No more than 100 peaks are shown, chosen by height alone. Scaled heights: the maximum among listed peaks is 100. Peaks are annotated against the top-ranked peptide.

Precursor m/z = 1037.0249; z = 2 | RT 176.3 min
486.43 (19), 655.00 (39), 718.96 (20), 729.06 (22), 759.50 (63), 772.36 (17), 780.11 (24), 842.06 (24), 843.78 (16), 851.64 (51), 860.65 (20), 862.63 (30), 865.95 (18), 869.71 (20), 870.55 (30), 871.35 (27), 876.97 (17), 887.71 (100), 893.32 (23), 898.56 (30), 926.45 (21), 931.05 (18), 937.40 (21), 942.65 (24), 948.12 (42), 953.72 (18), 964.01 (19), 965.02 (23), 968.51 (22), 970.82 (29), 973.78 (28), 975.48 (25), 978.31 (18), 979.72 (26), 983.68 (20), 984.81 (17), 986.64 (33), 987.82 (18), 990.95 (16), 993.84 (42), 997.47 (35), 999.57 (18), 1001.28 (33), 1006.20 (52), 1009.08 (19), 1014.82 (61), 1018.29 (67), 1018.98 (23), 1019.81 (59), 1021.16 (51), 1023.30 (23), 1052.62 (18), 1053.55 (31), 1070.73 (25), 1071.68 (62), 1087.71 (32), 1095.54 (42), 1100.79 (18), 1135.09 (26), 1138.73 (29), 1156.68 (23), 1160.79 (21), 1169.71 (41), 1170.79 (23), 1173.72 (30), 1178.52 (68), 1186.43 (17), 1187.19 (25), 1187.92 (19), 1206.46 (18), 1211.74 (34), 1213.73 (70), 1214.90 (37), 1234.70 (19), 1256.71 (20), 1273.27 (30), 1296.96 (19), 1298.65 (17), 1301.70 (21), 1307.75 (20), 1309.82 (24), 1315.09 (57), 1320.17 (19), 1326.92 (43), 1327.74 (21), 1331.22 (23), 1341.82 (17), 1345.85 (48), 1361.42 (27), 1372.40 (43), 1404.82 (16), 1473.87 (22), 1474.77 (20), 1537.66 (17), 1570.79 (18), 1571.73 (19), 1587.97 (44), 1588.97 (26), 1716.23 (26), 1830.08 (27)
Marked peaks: 486.43 [y4], 759.50 [y6], 860.65 [b8], 887.71 [y7], 986.64 [y8], 987.82 [y8 isotope], 1070.73 [b10-NH3], 1087.71 [b10], 1213.73 [y10], 1214.90 [y10 isotope], 1296.96 [b12-H2O], 1309.82 [y11-NH3], 1326.92 [y11], 1327.74 [y11 isotope], 1473.87 [y12], 1587.97 [b14], 1588.97 [b14 isotope], 1830.08 [b16]
Likeliest peptide: GDLENAFLNLVQC(cam)IQNKP [almost certain]
Modifications: carbamidomethylation on C13
Elemental formula: C90H145N25O29S
Cleavages seen: 8 of 17
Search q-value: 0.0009
Precursor neutral mass: 2072.035 Da
Termini: one end was not made by the enzyme
Order taken from the database: G1-A6, N9-L10, C13-I14, Q15-N16, K17-P18

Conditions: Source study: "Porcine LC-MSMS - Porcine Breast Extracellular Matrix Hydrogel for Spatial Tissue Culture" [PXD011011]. Derived from Sus scrofa domesticus. Experimental condition: material: decellularized breast fatty tissue extracellular matrix. Digestion protease: trypsin. Run on LTQ Orbitrap Elite. The fragment scans are low resolution (about ±0.5 m/z).